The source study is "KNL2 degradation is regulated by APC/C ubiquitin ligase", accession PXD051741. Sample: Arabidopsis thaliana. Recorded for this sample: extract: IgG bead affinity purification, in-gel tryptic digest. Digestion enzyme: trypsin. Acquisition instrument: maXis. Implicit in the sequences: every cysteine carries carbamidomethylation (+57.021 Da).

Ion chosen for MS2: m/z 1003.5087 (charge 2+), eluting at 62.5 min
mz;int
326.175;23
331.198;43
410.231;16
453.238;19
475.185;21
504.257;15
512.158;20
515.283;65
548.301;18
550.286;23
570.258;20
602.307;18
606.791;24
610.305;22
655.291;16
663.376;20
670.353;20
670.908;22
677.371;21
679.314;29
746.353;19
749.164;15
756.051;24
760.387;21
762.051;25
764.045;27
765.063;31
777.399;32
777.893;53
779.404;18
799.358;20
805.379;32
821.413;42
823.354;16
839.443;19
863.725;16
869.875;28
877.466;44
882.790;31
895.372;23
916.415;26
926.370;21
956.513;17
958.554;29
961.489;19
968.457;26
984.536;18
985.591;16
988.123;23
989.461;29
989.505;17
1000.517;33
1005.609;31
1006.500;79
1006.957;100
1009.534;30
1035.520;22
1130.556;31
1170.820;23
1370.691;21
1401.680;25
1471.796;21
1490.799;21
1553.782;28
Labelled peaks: {"331.198": "y3", "760.387": "y7", "1553.782": "y15", "777.399": "y15++", "453.238": "b4", "550.286": "b5", "663.376": "b6", "877.466": "b8"}
Rank 1: (pyro)-QIDLPLDVANSPNTDVPSK (confidence 0.90)
PTMs: cyclisation to pyroglutamate on the N-terminus
Formula: C87H140N22O32
Calculated mass: 2005.0004 Da
Mass error: +1.2 ppm
Explained intensity: 13%
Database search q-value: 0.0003
Measured neutral mass: 2005.003 Da
Stretches of unproven order: Q1-L4, D7-V8, A9-P12, N13-V16, P17-K19